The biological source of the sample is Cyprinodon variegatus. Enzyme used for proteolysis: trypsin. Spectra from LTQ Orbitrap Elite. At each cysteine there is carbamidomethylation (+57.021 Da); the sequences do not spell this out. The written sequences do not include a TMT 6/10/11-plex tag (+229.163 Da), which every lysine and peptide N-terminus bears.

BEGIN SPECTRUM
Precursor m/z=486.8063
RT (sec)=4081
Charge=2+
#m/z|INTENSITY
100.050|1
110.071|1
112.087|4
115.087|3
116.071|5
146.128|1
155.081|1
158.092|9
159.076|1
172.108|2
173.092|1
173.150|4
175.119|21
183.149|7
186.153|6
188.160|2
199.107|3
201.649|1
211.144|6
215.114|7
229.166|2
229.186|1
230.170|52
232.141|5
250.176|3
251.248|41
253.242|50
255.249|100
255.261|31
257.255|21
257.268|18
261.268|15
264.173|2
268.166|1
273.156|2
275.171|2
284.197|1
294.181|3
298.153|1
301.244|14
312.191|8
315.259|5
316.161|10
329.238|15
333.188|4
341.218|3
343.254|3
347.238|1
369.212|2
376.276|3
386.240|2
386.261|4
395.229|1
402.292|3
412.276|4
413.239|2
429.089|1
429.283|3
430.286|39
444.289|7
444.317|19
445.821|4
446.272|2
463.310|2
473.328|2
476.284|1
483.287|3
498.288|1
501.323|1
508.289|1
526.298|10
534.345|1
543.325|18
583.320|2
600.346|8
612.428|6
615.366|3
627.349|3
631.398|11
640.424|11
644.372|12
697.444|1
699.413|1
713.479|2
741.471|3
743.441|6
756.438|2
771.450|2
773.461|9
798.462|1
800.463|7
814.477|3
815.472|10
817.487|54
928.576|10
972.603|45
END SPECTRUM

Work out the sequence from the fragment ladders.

Taking the precursor at m/z 486.8063 with its charge of 2+, we get a neutral mass of 971.598 Da.

Stepping through the y ions from the C-terminus, beginning from water plus a proton (19.018):
y1 175.119: +156.101 = R
y2 232.141: +57.022 = G
y3 333.188: +101.047 = T
y4 446.272: +113.084 = L/I
y5 543.325: +97.053 = P
y6 644.372: +101.047 = T
Going from the last y ion to the whole peptide (MH+): 328.23 = V with the terminal +229.16

b-ion ladder, read starting at the N-terminus, from a single proton (1.007):
b1 329.238: +328.231 = V with the terminal +229.16
b2 430.286: +101.048 = T
b4 640.424: +210.138 = a gap that may be L/I + P (this step gives no order)
b5 741.471: +101.047 = T
Delta (MH+ - H2O - last b): 213.12 = a gap that may be G + R, or N + V (this step gives no order)

The matched peptide is VTPLTGR, calculated mass 971.597 Da. The masses do not tell L from I, so that choice is not read from the ladders.

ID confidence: confident
Labelled peaks:
imm(R-NH3): 112.087
y1-NH3: 158.092
y1: 175.119
y2-NH3: 215.114
tag ion: 230.170
y2: 232.141
int TPL-H2O: 294.181
a1: 301.244
int TPL: 312.191
y3-NH3: 316.161
b1: 329.238
y3: 333.188
int PLTG: 369.212
a2: 402.292
b2-H2O: 412.276
int TPLT: 413.239
b2: 430.286
y4: 446.272
y5-NH3: 526.298
y5: 543.325
a4: 612.428
y6-NH3: 627.349
b4: 640.424
y6: 644.372
a5: 713.479
b5: 741.471
parent: 972.603